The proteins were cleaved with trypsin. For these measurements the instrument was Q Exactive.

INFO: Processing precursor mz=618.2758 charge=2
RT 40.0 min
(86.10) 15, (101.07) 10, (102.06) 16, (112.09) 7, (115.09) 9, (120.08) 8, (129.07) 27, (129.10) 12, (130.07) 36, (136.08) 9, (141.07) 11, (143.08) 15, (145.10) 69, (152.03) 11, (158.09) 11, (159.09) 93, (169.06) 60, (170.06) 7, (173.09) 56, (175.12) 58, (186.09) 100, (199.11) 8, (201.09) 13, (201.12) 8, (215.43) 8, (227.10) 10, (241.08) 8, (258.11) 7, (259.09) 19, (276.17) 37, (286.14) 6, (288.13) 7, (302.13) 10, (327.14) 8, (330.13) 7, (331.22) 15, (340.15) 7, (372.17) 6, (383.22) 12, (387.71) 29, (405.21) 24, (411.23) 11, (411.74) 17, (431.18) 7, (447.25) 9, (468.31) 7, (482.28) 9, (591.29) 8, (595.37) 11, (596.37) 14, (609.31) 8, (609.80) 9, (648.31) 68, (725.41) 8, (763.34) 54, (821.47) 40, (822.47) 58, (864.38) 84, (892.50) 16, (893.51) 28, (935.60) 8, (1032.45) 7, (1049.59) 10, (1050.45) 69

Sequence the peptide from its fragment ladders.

At charge 2+, a precursor m/z of 618.2758 gives a neutral mass of 1234.537 Da.

y ladder from the C-terminus, baseline water + proton = 19.018:
y1 175.12: +156.10 = R
y2 276.17: +101.05 = T
y3 405.21: +129.04 = E
y4 591.29: +186.08 = W
y5 648.31: +57.02 = G
y6 763.34: +115.03 = D
y7 864.38: +101.04 = T
MH+ - last y ion: 371.16 = a gap, not read here

b ladder, starting at 1.007 for a proton, read from the N-terminus:
b2 186.09: +185.08 = a gap (could be A + N, or G + Q, in either order)
b3 372.17: +186.08 = W

Result: {185.08}WTDGWETR, incomplete where a mass is shown.

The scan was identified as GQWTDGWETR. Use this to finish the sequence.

GQ weighs 185.080, for the gap of 185.08.
Peptide mass: 1234.537 Da (calculated).

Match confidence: 99%
Peaks accounted for: imm(Q) 101.07, imm(E) 102.06, imm(R-NH3) 112.09, a2 158.09, imm(W) 159.09, b2-NH3 169.06, y1 175.12, b2 186.09, y2 276.17, internal-WT 288.13, b3 372.17, y3 405.21, y4 591.29, y5 648.31, y6 763.34, y7 864.38, y8-H2O 1032.45